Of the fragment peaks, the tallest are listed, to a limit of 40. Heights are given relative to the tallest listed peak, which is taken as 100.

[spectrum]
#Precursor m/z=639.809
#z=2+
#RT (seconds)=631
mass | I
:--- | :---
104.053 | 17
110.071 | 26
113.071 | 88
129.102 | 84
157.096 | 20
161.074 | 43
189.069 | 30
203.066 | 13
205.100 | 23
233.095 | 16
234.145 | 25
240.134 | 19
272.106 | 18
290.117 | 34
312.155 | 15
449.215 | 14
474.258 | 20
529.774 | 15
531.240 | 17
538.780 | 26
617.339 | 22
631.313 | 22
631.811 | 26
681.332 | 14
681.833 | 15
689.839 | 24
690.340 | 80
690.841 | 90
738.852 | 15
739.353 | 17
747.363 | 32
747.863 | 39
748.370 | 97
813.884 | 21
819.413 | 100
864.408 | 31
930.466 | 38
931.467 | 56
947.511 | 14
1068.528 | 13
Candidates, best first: {"SDEKAMQNLSR": "99%"}
Modifications: none | Chemical formula: C50H87N17O20S | Calculated monoisotopic mass: 1277.6034 Da | Share of listed intensity explained: 26% | Order taken from the database: S1-D2, Q7-R11
Annotation: immonium M 104.053; b2 203.066; y8(2+) 474.258; y9-H2O(2+) 529.774; b5 531.240; y9(2+) 538.780; y5 617.339; y6 748.370; y7 819.413; y8 947.511

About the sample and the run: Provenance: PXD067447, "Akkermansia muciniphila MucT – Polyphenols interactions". Origin (species): Akkermansia muciniphila ATCC BAA-835. The sample: strain: MucT (ATCC BAA-835); material: cells; medium: basal medium; treatment: vehicle control; time: 12 h. Cleavage enzyme: trypsin. MS instrument: Orbitrap Exploris 480 | fragmentation: HCD.